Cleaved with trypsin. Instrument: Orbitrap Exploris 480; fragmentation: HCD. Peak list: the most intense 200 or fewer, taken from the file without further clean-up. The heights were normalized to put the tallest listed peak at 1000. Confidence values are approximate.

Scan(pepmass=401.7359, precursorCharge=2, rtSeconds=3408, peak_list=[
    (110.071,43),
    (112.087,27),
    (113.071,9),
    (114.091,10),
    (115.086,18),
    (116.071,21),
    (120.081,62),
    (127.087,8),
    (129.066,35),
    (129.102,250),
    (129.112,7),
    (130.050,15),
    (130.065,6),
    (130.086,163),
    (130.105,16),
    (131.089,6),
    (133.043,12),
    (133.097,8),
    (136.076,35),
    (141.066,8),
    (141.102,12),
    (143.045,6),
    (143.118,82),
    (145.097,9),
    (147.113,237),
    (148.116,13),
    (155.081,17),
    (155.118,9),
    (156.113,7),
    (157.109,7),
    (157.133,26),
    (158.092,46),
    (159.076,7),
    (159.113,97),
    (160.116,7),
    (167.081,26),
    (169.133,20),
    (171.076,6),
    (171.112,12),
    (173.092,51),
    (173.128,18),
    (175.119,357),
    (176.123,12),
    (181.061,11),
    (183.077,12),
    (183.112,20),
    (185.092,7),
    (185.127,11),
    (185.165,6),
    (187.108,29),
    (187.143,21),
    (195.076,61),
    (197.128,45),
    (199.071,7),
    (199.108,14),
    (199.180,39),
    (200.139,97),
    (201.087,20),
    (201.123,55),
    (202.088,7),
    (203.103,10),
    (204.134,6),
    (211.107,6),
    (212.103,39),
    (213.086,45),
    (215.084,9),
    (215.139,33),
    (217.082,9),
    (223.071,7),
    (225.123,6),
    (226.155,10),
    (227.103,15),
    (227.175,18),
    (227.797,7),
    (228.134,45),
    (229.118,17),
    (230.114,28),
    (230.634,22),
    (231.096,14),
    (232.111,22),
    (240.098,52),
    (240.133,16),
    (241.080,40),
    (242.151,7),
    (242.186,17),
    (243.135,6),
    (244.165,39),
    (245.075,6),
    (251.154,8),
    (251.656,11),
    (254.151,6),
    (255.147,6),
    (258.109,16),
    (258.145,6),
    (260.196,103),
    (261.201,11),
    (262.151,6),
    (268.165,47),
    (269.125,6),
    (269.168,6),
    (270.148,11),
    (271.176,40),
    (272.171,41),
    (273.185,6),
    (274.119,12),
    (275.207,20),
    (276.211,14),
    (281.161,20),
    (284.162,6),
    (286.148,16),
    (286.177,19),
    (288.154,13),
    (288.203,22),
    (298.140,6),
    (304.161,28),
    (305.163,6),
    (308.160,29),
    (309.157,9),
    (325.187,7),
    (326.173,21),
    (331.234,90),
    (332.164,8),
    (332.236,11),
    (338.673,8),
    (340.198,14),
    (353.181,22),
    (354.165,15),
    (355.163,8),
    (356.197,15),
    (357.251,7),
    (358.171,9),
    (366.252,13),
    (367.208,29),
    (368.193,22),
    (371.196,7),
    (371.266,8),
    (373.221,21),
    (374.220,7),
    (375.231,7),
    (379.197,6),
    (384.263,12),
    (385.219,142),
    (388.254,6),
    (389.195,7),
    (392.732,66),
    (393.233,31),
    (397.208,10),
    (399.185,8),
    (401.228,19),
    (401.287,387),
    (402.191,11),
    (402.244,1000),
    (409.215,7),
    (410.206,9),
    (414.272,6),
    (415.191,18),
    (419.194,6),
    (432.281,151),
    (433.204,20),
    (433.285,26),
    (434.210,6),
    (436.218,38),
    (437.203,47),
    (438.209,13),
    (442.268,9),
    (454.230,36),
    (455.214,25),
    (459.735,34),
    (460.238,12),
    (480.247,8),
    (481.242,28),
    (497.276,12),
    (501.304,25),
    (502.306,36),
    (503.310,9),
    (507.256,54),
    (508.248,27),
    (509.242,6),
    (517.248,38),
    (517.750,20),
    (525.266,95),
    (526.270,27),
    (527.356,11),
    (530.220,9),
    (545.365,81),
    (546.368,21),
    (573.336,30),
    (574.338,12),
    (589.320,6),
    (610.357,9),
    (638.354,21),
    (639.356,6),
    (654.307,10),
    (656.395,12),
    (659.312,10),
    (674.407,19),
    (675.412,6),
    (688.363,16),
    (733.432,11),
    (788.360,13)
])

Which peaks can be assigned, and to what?
y1-H2O	129.102
y1-NH3	130.086
y1-NH3 13C	131.089
y1	147.113
y1 13C	148.116
a2	230.114
b2-H2O	240.098
b2-NH3	241.080
y2-H2O	242.186
b2	258.109
y2	260.196
y2 13C	261.201
int LTA-H2O	268.165
int LTA-H2O 13C	269.168
y5++	273.185
int LTA	286.177
y3	331.234
y3 13C	332.236
b3-H2O	353.181
b3-NH3	354.165
b3	371.196
prec-H2O++	392.732
prec-H2O++ 13C	393.233
y4-H2O	414.272
y4	432.281
y4 13C	433.285
b4-H2O	454.230
b4-NH3	455.214
b5-H2O	525.266
b5-H2O 13C	526.270
y5-H2O	527.356
y5	545.365
y5 13C	546.368
b6-H2O	638.354
b6-H2O 13C	639.356
y6-H2O	656.395
y6	674.407
y6 13C	675.412

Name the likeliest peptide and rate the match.
QELTALK
Confidence in the match: near certain

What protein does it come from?
General vesicular transport factor p115 (Uso1, Q9Z1Z0), residues 792 to 798.